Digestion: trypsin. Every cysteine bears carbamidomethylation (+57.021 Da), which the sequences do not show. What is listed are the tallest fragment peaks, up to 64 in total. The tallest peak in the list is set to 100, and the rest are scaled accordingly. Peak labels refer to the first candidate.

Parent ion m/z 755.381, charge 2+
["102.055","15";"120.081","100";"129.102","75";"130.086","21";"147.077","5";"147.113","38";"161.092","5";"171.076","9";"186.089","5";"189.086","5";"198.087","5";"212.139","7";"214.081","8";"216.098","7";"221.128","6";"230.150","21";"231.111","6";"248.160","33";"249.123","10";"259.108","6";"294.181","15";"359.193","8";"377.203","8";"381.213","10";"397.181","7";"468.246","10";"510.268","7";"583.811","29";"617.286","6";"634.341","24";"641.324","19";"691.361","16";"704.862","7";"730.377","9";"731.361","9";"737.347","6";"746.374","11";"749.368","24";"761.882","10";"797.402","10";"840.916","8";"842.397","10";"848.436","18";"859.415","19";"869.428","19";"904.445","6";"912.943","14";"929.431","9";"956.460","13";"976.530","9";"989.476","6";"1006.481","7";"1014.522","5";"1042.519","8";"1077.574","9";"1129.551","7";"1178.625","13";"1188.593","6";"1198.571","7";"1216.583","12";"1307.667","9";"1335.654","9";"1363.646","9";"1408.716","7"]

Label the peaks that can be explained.
102.055 imm(E), 120.081 imm(F), 129.102 y1-H2O, 130.086 y1-NH3, 147.113 y1, 294.181 y2, 381.213 y3, 468.246 y4, 583.811 y10++, 641.324 y11++, 746.374 precursor-H2O++, 842.397 b7, 929.431 b8, 1014.522 a9, 1042.519 b9, 1129.551 b10, 1198.571 b11-H2O, 1216.583 b11, 1335.654 a12, 1363.646 b12

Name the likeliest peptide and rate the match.
#1 LDDERVNSLSSFK, very strong